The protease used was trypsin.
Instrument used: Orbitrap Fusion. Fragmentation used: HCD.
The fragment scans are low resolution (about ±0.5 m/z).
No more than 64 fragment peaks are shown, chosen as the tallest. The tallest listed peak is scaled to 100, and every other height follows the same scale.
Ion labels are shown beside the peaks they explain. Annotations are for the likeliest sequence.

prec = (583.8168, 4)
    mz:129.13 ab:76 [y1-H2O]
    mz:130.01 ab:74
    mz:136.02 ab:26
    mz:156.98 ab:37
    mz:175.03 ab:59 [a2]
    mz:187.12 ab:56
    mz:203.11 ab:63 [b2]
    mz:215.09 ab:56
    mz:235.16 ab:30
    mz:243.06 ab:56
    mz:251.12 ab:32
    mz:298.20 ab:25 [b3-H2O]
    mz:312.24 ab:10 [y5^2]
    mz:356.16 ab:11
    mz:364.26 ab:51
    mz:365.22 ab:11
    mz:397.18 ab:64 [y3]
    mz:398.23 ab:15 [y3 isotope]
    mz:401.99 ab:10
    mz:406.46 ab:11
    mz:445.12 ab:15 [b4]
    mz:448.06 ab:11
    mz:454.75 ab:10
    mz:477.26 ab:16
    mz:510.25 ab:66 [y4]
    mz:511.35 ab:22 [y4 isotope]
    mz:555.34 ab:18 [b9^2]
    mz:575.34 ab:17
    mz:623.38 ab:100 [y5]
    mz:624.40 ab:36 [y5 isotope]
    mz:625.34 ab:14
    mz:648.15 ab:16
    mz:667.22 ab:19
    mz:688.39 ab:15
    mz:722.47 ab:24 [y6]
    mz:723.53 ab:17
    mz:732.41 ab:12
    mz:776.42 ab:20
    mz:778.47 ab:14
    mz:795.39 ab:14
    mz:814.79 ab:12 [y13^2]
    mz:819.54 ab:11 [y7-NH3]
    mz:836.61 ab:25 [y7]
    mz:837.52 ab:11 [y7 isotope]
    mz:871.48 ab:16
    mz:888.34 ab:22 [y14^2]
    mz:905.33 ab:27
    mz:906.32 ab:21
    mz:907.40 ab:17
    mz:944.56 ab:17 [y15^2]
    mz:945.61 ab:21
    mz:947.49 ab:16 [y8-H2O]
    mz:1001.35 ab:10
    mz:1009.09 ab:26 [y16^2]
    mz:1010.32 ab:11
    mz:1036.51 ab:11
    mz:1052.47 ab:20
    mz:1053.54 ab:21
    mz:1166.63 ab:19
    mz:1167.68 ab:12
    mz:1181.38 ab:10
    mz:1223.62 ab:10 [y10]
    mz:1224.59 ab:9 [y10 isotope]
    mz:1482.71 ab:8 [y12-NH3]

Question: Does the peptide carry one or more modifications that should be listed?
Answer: No reportable modification.

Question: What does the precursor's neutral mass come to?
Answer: Mass (neutral) 2331.238 Da, computed as (m/z − 1.00728) × 4.

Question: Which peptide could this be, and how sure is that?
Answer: TTIELFKFEEEENVLLHLK
Conf.: 99%

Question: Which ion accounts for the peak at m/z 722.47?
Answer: It is y6 at m/z 722.47: the last 6 residues (VLLHLK), charge 1+.

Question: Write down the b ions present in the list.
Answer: b2, b4 and b9.